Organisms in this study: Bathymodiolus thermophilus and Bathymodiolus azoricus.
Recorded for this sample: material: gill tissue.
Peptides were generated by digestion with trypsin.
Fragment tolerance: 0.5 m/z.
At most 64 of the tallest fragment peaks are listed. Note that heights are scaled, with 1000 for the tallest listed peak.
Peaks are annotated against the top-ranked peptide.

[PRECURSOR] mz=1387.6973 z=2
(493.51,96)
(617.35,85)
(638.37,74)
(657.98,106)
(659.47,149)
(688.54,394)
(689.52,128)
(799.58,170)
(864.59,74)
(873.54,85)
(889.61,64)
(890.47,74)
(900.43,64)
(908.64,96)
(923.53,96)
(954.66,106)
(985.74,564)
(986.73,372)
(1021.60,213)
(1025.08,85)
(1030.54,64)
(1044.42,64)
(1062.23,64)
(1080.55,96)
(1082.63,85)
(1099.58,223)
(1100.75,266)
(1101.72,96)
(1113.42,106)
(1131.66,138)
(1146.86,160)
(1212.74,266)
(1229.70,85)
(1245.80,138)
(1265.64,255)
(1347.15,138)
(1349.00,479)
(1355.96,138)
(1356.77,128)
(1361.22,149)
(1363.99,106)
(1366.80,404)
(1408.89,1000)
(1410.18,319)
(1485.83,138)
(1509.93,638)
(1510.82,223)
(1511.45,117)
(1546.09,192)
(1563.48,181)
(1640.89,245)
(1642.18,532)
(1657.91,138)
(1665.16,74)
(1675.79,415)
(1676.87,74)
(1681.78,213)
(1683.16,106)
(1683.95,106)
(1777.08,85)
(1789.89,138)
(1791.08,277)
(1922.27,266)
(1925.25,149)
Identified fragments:
  617.35 y5
  659.47 b7
  688.54 y6
  689.52 y6 M+1
  985.74 y9
  986.73 y9 M+1
  1082.63 y10-NH3
  1099.58 y10
  1212.74 y11
  1265.64 b13
  1366.80 b14
  1408.89 y13
  1509.93 y14
  1510.82 y14 M+1
  1657.91 b17-H2O
  1665.16 y16-NH3
  1675.79 b17
  1676.87 b17 M+1
  1681.78 y16
  1777.08 y17-H2O
  1789.89 b18
Candidates:
1. GNAESSLSSM(+15.99)ITATPVINPSLANLQDK: fairly high
PTMs: oxidation on M10; Chemical formula: C116H196N32O44S; Monoisotopic mass: 2773.3804 Da; Precursor mass error: -0.1 ppm; Explained intensity: 48%; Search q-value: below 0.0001; Order not shown by the fragments: G1-L7, S8-I11, T12-A13, P15-V16, P19-L21, N23-K27